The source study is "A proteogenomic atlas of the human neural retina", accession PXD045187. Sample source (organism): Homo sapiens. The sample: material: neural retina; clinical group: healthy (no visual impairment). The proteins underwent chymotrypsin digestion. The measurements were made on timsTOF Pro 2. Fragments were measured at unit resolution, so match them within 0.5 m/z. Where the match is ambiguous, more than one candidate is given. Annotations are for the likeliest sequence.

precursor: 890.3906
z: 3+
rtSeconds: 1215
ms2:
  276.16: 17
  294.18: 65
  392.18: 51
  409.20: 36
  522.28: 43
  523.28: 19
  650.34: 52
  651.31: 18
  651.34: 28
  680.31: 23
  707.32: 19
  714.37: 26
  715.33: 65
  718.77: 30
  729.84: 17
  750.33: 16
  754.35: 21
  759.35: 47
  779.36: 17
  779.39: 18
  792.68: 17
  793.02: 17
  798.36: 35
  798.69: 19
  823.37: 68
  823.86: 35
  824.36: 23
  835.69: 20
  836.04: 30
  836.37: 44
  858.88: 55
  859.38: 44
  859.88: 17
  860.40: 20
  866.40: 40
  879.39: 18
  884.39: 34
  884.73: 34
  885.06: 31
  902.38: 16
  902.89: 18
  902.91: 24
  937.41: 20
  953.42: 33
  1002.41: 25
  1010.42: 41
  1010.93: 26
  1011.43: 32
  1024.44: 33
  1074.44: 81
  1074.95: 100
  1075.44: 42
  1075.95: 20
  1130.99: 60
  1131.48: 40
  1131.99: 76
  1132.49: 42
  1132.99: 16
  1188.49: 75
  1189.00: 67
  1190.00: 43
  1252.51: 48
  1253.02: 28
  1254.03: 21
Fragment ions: 294.18: y2 | 409.20: y3 | 522.28: y4 | 650.34: y5 | 779.39: y6 | 866.40: y7 | 953.42: y8 | 1024.44: y9 | 714.37: b7 | 715.33: b13++ | 823.37: b15++ | 858.88: b16++ | 902.89: b17++ | 1010.42: b19++ | 1074.95: b20++ | 1130.99: b21++ | 1188.49: b22++ | 1252.51: b23++ | 276.16: y2-H2O | 884.73: precursor-H2O+++ | 523.28: y4 isotope
Proposed sequence: SQNAGQKNQSEEQSEASSEQLDQF 99%
PTMs: none
Calculated mass: 2668.1485 Da
Organism: Homo sapiens